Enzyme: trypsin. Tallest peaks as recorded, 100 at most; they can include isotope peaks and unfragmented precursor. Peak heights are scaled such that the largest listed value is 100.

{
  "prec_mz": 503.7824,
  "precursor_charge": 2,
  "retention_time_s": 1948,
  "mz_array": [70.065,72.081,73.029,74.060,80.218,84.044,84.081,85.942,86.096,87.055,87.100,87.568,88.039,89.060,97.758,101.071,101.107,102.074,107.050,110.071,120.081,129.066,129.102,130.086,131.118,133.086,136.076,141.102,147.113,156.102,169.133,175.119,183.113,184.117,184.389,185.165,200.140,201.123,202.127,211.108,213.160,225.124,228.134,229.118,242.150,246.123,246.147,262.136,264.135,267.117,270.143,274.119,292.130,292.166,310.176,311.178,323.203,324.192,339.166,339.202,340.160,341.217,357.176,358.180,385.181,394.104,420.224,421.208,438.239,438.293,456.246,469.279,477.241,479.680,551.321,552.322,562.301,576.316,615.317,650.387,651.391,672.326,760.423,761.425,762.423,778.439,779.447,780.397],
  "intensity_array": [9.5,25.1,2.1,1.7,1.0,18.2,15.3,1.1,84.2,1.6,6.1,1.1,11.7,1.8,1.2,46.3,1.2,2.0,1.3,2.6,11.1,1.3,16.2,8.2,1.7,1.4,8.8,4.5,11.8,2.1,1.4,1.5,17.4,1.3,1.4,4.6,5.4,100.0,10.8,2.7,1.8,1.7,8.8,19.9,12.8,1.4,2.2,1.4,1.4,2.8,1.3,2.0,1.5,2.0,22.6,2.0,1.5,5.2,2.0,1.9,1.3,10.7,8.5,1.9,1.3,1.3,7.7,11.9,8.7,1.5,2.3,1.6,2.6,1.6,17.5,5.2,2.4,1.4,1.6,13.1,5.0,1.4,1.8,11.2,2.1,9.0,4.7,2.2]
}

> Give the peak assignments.
147.11: y1 +K
310.18: y2 +Y
438.24: y3 +Q
551.32: y4 +L
650.39: y5 +V
778.44: y6 +Q
229.12: b2 +DL
357.18: b3 +Q
456.25: b4 +V
129.10: y1-H2O
130.09: y1-NH3
292.17: y2-H2O
420.22: y3-H2O
421.21: y3-NH3
761.43: y6-NH3
211.11: b2-H2O
339.17: b3-H2O
88.04: a1
201.12: a2
185.17: int. VL-CO
200.14: int. QV-CO
213.16: int. VL
228.13: int. QV
242.15: int. LQ
264.14: int. QY-CO
292.13: int. QY
341.22: int. LQV
469.28: int. QVLQ
72.08: V immonium
84.04: Q-NH3 immonium
84.08: K-NH3 immonium
86.10: L/I immonium
101.07: Q immonium
101.11: K immonium
136.08: Y immonium
87.10: L/I immonium isotope
102.07: Q immonium isotope
202.13: a2 isotope
311.18: y2 isotope
358.18: b3 isotope
552.32: y4 isotope
651.39: y5 isotope
762.42: y6-NH3 isotope
779.45: y6 isotope

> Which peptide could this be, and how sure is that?
1) DLQVLQYK, probability 99%

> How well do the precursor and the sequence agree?
With a calculated m/z of 503.7820, the error comes to +0.7 ppm.

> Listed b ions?
b2, b3 and b4.

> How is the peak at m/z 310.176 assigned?
It is y2 at m/z 310.176: the last 2 residues (YK), charge 1+.

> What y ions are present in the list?
y1, y2, y3, y4, y5 and y6.